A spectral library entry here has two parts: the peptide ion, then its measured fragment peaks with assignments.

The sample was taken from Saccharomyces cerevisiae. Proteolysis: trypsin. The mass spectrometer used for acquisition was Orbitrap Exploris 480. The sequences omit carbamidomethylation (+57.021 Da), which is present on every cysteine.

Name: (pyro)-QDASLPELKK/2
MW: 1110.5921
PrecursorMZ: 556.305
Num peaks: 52
102.06 2 immonium E
103.04 6
110.07 5
119.08 4
120.08 6
120.97 2
125.06 2
129.10 16 y1-H2O
130.09 3 y1-NH3
131.07 10
131.08 6
133.09 7
136.08 3
141.07 3
147.11 9 y1
155.12 2
162.35 2
173.13 6
175.10 10
175.12 2
216.10 4
219.12 10
227.07 2 b2
227.10 12 int. PE
227.51 4
237.13 3
242.19 7 int. LK
260.20 3
270.11 3 a3
275.21 8 y2
298.10 10 b3
307.70 7 y5++
339.13 6
340.19 13 int. LPE
357.14 10 a4
367.12 30 b4-H2O
385.14 24 b4
388.29 9 y3
452.21 6
468.28 8 int. PELK
483.29 2
486.30 3
498.21 2
511.29 4
517.33 3 y4
594.00 2
596.38 5 y5-H2O
614.39 100 y5
650.31 2
720.18 3
727.48 11 y6
814.50 7 y7
Confidence in the match: 99%

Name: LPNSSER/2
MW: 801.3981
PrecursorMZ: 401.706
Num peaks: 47
115.09 4
129.10 15
130.09 2
158.09 2 y1-NH3
167.08 4
175.12 16 y1
176.04 2
183.15 12 a2
184.11 4 int. PN-CO
195.09 2
201.94 1
211.14 4 b2
212.10 13 int. PN
227.50 2
227.52 3
260.16 2
287.13 2 y2-NH3
292.16 2
299.13 3 int. PNS
304.16 7 y2
305.16 2
312.63 2
327.65 2
336.16 9 y6-H2O++
336.65 32 y6-NH3++
345.16 96 y6++
347.68 2
391.19 4 y3
421.19 2
478.22 36 y4
478.30 3
515.21 2
533.23 3
557.23 2
558.22 4
560.31 3
574.25 4 y5-H2O
575.24 14 y5-NH3
592.27 100 y5
603.23 4
627.35 2
628.37 2
645.37 2
671.37 5
672.30 5 y6-NH3
688.40 2
689.32 64 y6
Confidence in the match: 99%

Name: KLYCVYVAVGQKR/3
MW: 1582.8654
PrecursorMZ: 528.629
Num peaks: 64
101.07 19 immonium Q
102.06 10
110.07 13
129.10 56
130.09 7
133.04 6 immonium C(cam)
136.08 100 immonium Y
143.12 6
147.11 17
159.08 6
173.13 5
175.09 6
175.12 20 y1
183.15 5
197.16 7
200.10 5
201.12 20
209.10 5
213.09 5
227.10 7
229.12 9
235.14 5
237.12 5
240.13 7
294.18 9 y5++
300.13 8
324.10 13 int. YC
329.70 7 y6++
335.21 7
353.22 9
370.25 6
373.21 40
423.17 10 int. YCV
437.18 11 int. LYC
484.24 6
488.29 48 y4
502.25 5
511.29 7
550.28 5
565.28 12 b4
587.36 39 y5
603.30 13
615.32 5
618.31 7
636.35 8
647.32 9 b5-NH3
658.40 80 y6
664.35 40 b5
671.85 5 y11++
716.38 15
757.47 29 y7
769.91 7
775.44 7
794.36 6
799.42 6 a6
810.40 6
827.41 38 b6
844.44 7
920.54 19 y8
926.49 6 b7
997.52 8 b8
998.51 6
1008.48 5
1019.60 7 y9
Confidence in the match: 99%

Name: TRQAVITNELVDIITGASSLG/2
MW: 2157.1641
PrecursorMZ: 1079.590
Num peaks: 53
104.49 10
121.10 15
138.34 11
189.12 13 y2
201.12 23 int. SL
227.51 11
230.11 13
267.11 11
300.43 11
368.15 10
378.17 12
437.34 11
481.24 12
499.26 18
507.27 45
556.32 43 b5
557.30 12
563.81 28 b10++
613.35 22 b11++
613.85 26 b11++ M+1
662.36 14 b12-NH3++
669.41 54 b6
670.40 28
670.86 100 b12++
672.32 16
678.37 24
713.41 13
727.41 24 b13++
727.91 35 b13++ M+1
770.45 16 b7
786.41 14
804.96 13
834.97 21
854.48 18 b16-NH3++
863.48 16
884.48 14 b8
885.49 15
1013.53 50 b9
1047.57 12
1126.63 52 b10
1162.56 16
1225.69 52 b11
1340.73 92 b12
1453.81 49 b13
1454.80 71
1538.91 20
1566.90 34 b14
1567.89 74
1568.87 14
1650.95 14
1667.97 12
1668.93 20
1797.02 13
Confidence in the match: 99%

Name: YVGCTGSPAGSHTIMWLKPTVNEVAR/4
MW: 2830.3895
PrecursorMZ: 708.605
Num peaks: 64
105.07 4
110.07 6 immonium H
120.08 6
129.10 45
133.04 4 immonium C(cam)
136.08 80 immonium Y
159.08 5 int. TG
159.09 7 immonium W
173.13 5
175.12 7 y1
183.15 6
211.14 8
218.06 10 int. GC
228.10 6
235.14 82 a2
242.19 5 int. LK
263.14 19 b2
320.16 9 b3
324.23 4
354.14 4
419.21 4
443.24 11 y8++
507.29 8 y9++
588.31 8 y5
596.35 6
615.83 6
659.34 7
664.34 5
665.34 5
687.38 6 y6
700.36 5
703.04 20 y19+++
732.40 8
751.39 5
788.42 7 y7
795.38 5
829.45 5 y14++
830.48 11
831.46 11
837.41 11
844.41 5
885.48 100 y8
897.99 5 y15++
900.94 6
901.43 6
953.46 4
970.02 6 y17++
981.46 6
1005.54 7 y18++
1006.02 5
1013.58 16 y9
1040.49 5
1045.05 5 y19-H2O++
1054.06 44 y19++
1055.04 12
1094.54 7
1097.58 6 y20++
1126.09 8 y21++
1126.61 18
1176.62 10 y22++
1257.55 5 b13-H2O
1312.73 7 y11
1443.76 5 y12
1444.78 5
Confidence in the match: 99%

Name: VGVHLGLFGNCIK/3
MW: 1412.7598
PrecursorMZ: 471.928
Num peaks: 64
102.05 8
110.07 47 immonium H
120.08 100 immonium F
129.10 15 a2
130.09 7 y1-NH3
133.04 9 immonium C(cam)
136.08 12
147.11 19 y1
157.10 9 b2
159.08 13
169.10 9
175.12 18
185.09 9
185.17 22
186.12 15
201.12 6
213.16 9
234.14 18
248.02 14
251.15 9
260.20 10 y2
268.17 9
284.16 9
294.01 6
294.15 23 int. GVH
301.11 14
324.71 11
332.10 14 int. GNC
347.21 19
354.18 7
372.22 15
400.19 9
407.24 9 int. GVHL
414.18 9
420.23 13 y3
430.27 33
460.28 29
463.74 8
464.26 10
527.26 7
534.27 10 y4
540.24 14
549.35 8
559.35 16
563.33 22 b6
577.35 11
579.81 14 y10++
591.29 54 y5
612.30 8
646.39 44
648.42 9 a7
653.32 8
656.37 7
658.34 9
676.41 18 b7
717.41 8
725.42 18
738.36 24 y6
743.44 47
773.33 7
789.41 38
886.40 7
908.46 28 y8
1021.55 14 y9
Confidence in the match: 99%